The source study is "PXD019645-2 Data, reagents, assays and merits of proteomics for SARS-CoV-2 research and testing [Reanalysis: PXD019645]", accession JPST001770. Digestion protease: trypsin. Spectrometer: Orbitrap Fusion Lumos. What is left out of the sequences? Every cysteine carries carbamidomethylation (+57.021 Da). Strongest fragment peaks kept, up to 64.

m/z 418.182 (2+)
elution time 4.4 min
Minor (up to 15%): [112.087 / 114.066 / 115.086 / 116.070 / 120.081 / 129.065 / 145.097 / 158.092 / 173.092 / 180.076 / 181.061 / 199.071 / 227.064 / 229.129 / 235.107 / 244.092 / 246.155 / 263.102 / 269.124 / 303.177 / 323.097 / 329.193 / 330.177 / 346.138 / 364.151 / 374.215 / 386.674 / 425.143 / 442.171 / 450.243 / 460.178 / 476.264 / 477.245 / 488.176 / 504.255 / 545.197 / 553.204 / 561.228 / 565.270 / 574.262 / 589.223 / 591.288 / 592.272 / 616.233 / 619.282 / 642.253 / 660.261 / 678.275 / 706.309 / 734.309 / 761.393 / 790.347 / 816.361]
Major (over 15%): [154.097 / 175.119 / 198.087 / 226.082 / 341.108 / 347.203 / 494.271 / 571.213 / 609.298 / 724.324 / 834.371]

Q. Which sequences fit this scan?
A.
1. [-17.0265]-QDDFTAR (99%)

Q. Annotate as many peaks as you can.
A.
175.12  y1 +R
246.16  y2 +A
347.20  y3 +T
494.27  y4 +F
609.30  y5 +D
724.32  y6 +D
227.06  b2 +[-17.0265]-QD
158.09  y1-17
229.13  y2-17
329.19  y3-18
330.18  y3-17
476.26  y4-18
477.25  y4-17
591.29  y5-18
592.27  y5-17
706.31  y6-18
199.07  a2
346.14  DFT-18 internal
364.15  DFT internal
112.09  immonium R-17
120.08  immonium F

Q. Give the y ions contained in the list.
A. y1, y2, y3, y4, y5 and y6.

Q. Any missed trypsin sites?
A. No, none.

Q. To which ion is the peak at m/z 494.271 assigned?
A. The ion at m/z 494.271 is y4, corresponding to the last 4 residues (FTAR), charge 1+.

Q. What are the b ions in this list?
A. b2.